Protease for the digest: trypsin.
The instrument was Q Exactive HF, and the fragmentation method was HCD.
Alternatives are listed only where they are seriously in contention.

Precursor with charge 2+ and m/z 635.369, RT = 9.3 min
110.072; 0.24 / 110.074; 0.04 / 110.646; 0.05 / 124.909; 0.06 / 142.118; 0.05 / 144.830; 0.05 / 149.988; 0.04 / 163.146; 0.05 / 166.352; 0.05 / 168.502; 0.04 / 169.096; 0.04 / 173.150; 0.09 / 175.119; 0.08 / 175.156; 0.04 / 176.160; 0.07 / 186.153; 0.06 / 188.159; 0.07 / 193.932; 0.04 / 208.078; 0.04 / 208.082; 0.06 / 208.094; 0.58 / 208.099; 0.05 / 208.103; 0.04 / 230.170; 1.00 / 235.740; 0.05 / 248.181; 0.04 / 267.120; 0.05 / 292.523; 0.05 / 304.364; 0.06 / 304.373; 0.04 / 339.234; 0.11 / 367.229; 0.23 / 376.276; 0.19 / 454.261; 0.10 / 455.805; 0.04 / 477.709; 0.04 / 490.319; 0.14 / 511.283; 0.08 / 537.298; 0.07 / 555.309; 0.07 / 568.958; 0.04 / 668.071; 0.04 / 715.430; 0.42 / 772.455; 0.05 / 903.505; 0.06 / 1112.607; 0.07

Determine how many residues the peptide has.
7 residues in total.

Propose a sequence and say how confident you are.
* [TMT6plex]-HSTPQNK[TMT6plex] (confidence 0.95)

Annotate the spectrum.
  110.072 Imm-H
  230.170 whole tag
  339.234 a(1)
  367.229 b(1)
  376.276 y(1)
  454.261 b(2)
  490.319 y(2)
  537.298 b(3)-H2O
  555.309 b(3)
  715.430 y(4)
  903.505 y(6)

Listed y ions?
y1, y2, y4 and y6.

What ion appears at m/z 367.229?
m/z 367.229 is identified as b(1), representing the first residue (H), charge 1+.